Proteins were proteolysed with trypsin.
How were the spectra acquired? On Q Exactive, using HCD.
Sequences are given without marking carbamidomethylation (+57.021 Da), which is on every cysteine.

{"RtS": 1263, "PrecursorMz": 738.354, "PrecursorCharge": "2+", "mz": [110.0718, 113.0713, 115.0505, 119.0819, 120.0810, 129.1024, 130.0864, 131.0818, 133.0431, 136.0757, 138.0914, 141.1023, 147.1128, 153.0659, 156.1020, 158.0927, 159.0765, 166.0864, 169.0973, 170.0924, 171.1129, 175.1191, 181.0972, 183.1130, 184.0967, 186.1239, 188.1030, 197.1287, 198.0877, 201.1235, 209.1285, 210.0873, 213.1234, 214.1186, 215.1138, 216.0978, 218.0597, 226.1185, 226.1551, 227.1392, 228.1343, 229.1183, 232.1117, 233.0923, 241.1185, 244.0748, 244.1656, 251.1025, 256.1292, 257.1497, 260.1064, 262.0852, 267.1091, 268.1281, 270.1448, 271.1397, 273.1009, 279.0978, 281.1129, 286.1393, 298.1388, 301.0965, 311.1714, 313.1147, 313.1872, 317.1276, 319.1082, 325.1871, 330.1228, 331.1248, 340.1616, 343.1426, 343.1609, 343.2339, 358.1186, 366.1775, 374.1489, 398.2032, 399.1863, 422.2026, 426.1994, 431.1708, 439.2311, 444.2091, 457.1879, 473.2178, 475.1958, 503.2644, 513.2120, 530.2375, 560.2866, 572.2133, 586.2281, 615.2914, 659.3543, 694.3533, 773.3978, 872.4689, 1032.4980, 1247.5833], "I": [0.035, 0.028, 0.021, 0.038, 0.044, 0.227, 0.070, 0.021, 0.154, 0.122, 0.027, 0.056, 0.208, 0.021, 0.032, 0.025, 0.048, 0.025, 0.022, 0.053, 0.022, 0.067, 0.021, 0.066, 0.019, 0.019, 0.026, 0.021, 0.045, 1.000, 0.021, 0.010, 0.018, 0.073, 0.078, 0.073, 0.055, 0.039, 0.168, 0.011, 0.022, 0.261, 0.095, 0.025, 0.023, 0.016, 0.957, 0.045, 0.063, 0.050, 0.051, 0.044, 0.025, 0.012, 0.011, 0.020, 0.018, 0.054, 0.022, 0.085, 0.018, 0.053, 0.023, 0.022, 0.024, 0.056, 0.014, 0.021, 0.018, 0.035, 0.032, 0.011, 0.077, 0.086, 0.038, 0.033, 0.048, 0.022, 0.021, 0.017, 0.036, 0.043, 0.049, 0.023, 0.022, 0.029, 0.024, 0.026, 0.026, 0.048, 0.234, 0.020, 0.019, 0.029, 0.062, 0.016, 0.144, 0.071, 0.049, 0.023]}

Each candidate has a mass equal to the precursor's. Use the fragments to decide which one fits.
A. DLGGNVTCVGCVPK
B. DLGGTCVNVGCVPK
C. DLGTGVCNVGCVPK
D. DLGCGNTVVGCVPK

Candidate B: DLGGTCVNVGCVPK.

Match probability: 99%
Peak annotations:
ion	m/z
int(GG)	115.0505
y1-18	129.1024
y1-17	130.0864
int(GT-28)	131.0818
immonium C(cam)	133.0431
y1	147.1128
int(GT)	159.0765
int(LG)	171.1129
int(VN-28)	186.1239
int(VP)	197.1287
int(GGT-18)	198.0877
a2	201.1235
int(VN)	214.1186
int(GGT)	216.0978
int(GC)	218.0597
y2-18	226.1551
y2-17	227.1392
int(LGG)	228.1343
b2	229.1183
int(CV-28)	232.1117
int(TC-18)	244.0748
y2	244.1656
int(CV)	260.1064
int(TC)	262.0852
b3-18	268.1281
int(NVG)	271.1397
b3	286.1393
int(GTC-18)	301.0965
int(VNV)	313.1872
int(VGC)	317.1276
int(GTC)	319.1082
b4	343.1609
y3	343.2339
int(CVN)	374.1489
b5-18	426.1994
int(NVGC)	431.1708
b5	444.2091
int(CVNV)	473.2178
int(TCVN)	475.1958
y4	503.2644
y5	560.2866
b6-18	586.2281
y12-18^2	615.2914
y6	659.3543
y7	773.3978
y8	872.4689
y9	1032.4980
y12	1247.5833